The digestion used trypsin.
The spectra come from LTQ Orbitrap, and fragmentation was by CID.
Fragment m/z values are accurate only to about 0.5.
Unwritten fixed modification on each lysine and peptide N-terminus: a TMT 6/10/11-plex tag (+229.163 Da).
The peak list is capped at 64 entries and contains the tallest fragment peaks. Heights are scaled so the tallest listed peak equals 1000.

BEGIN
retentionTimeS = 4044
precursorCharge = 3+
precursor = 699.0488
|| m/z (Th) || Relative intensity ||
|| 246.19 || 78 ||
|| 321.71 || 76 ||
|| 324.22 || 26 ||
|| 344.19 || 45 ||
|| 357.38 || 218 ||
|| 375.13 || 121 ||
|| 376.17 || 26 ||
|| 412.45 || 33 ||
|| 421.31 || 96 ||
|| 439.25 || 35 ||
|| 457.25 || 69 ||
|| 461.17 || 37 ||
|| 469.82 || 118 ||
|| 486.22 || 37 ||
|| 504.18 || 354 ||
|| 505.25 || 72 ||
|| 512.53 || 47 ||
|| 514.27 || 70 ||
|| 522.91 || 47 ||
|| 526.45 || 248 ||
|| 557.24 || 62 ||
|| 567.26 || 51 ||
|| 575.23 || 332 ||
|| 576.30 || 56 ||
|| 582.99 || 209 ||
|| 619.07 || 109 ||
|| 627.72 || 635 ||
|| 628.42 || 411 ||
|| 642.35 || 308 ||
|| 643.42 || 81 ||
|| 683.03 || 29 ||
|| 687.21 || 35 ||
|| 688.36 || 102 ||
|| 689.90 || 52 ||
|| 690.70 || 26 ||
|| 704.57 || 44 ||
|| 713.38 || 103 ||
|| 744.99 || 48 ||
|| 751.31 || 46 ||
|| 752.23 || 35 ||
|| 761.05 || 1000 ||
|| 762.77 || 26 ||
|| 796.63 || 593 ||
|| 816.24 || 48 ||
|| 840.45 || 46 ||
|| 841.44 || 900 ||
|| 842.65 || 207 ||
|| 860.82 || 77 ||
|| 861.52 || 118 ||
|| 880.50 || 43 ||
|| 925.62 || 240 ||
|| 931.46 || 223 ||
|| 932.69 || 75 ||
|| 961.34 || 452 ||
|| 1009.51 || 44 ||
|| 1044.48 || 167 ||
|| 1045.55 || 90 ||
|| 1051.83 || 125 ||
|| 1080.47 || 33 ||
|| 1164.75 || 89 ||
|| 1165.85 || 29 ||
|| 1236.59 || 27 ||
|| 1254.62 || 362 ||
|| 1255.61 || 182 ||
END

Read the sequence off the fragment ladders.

Given a precursor m/z of 699.0488 and a charge of 3+, the neutral mass equals 2094.125 Da.

y ladder, read from the C-terminal end, beginning with water plus a proton (19.018):
y2 246.19: +227.17 = a gap that fits A + R, or L/I + N, or Q + V (order open)
y3 375.13: +128.94 = E
y4 504.18: +129.05 = E
y5 575.23: +71.05 = A
y6 688.36: +113.13 = L/I
y7 816.24: +127.88 = Q
y8 931.46: +115.22 = D
y9 1044.48: +113.02 = L/I
y11 1254.62: +210.14 = a gap that fits L/I + P (order open)
From the end of the y ladder to the whole peptide (MH+): 840.51 = residues not identified by this step

Beginning at a proton (1.007), read the b ions from the N-terminus:
b1 344.19: +343.18 = N with the terminal +229.16
b2 457.25: +113.06 = L/I
b3 514.27: +57.02 = G
b4 642.35: +128.08 = Q
b5 713.38: +71.03 = A
b6 841.44: +128.06 = Q
b 1164.75: +323.31 = a gap that fits H + W (order open)

Reading, N- to C-terminus: NLGQAQ(210.14 Da)LDQLAEE(227.17 Da) (unresolved stretches are given as masses). Read L as L or I.

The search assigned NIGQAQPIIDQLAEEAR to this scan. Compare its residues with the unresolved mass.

210.14 = PI (calculated 210.137)
227.17 = AR (calculated 227.138)
Calculated mass 2094.127 Da; observed 2094.125 Da.

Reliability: firm, 99%
Matched peaks: 246.19 -> y2, 375.13 -> y3, 504.18 -> y4, 575.23 -> y5, 688.36 -> y6, 816.24 -> y7, 931.46 -> y8, 1044.48 -> y9, 522.91 -> y9²⁺, 1254.62 -> y11, 627.72 -> y11²⁺, 344.19 -> b1, 457.25 -> b2, 514.27 -> b3, 642.35 -> b4, 713.38 -> b5, 357.38 -> b5²⁺, 841.44 -> b6, 421.31 -> b6²⁺, 469.82 -> b7²⁺, 526.45 -> b8²⁺, 1164.75 -> b9, 582.99 -> b9²⁺, 704.57 -> b11²⁺, 761.05 -> b12²⁺, 796.63 -> b13²⁺, 925.62 -> b15²⁺, 961.34 -> b16²⁺, 557.24 -> y5-H2O, 1236.59 -> y11-H2O, 439.25 -> b2-H2O, 376.17 -> y3 iso1, 505.25 -> y4 iso1, 576.30 -> y5 iso1, 643.42 -> b4 iso1, 1045.55 -> y9 iso1, 1165.85 -> b9 iso1, 1255.61 -> y11 iso1